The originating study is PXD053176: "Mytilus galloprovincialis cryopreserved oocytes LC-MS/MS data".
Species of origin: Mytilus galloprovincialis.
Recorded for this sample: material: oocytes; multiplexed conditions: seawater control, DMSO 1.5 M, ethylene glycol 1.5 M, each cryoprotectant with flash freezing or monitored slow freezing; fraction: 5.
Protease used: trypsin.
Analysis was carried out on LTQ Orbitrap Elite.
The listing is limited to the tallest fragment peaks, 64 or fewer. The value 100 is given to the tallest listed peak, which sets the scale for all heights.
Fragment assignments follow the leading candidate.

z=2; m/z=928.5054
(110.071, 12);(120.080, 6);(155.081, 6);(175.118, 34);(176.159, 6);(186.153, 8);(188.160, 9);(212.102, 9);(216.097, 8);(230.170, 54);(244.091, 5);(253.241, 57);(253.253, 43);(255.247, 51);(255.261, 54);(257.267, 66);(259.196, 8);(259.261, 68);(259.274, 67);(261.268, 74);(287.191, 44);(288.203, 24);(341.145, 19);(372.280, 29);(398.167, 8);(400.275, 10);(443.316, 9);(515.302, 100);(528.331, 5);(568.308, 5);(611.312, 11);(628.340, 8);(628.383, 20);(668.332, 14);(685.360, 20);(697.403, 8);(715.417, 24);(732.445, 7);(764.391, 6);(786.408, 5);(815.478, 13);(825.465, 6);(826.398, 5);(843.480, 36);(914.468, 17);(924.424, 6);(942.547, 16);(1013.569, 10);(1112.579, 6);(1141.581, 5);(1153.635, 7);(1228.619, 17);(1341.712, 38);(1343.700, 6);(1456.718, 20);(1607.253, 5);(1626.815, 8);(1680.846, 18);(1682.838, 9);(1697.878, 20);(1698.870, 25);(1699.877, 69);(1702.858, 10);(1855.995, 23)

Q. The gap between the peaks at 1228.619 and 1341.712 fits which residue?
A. For a gap of 113.093, the match is leucine or isoleucine (L/I), with residue mass 113.084.

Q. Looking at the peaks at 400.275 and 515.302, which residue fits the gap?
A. The gap equals 115.027 and corresponds to aspartate (D), which has a residue mass of 115.027.

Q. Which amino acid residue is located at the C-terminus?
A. R (arginine).

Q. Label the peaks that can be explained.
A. 175.118 y1, 212.102 int(GPG), 216.097 int(GTG), 230.170 intact tag, 244.091 int(GGE), 259.196 a1, 287.191 b1, 288.203 y2, 341.145 int(PGGE), 372.280 a2, 400.275 b2, 515.302 b3, 611.312 y6-NH3, 628.340 y6, 628.383 b4, 668.332 y7-NH3, 685.360 y7, 697.403 b5-H2O, 715.417 b5, 786.408 y8, 815.478 a6, 825.465 b6-H2O, 826.398 y9-NH3, 843.480 b6, 914.468 y10, 942.547 b7, 1153.635 b10-H2O, 1228.619 y13, 1341.712 y14, 1855.995 precursor

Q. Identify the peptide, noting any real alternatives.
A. [TMT6plex]-GIDLSQVAGTGPGGEIR
How sure: 99%
Also possible: none